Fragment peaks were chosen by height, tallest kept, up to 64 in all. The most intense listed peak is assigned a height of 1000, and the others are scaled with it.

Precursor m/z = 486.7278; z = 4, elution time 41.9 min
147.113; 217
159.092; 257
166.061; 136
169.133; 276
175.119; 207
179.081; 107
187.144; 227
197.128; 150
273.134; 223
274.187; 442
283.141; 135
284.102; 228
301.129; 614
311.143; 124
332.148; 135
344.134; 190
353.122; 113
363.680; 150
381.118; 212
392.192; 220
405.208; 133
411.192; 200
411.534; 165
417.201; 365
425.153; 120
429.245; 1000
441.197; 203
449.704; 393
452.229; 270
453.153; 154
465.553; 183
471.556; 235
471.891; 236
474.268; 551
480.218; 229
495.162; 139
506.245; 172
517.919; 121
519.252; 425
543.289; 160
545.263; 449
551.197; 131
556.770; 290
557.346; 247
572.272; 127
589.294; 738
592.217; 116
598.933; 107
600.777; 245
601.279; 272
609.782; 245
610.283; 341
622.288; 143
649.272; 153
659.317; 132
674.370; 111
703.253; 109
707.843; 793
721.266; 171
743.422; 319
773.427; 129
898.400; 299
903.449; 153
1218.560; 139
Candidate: NNYHPVEDAC[+57.0215]WKPGQK isolated at M+1 (90%)
Molecular formula: C85H123N25O26S; Intensity explained: 36%; Backbone bonds with an ion: 12 of 15; Source protein: DNA ligase 1 (LIG1, P18858); Residues: 271-286; Taxon: Homo sapiens; Precursor neutral mass: 1942.882 Da (M+1 peak); Order not fixed by the main ion series: D8-A9, P13-Q15
Annotation: 147.113 y1, 429.245 y4, 557.346 y5, 743.422 y6, 903.449 y7, 452.229 y7^2+, 545.263 y9^2+, 1218.560 y10, 609.782 y10^2+, 659.317 y11^2+, 707.843 y12^2+, 517.919 y13^3+, 572.272 y14^3+, 610.283 y15^3+, 600.777 y10-18^2+, 283.141 int(PGQ), 441.197 int(PVED), 159.092 Imm-W, 601.279 y10-18^2+ 13C

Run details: The material is from Homo sapiens. Recorded for this sample: strain: NB4; material: cells; medium: RPMI-1640; method: label-free nanoLC-MS/MS, Q Exactive, Top10 HCD. Cleavage enzyme: trypsin. How were the ions fragmented? By HCD.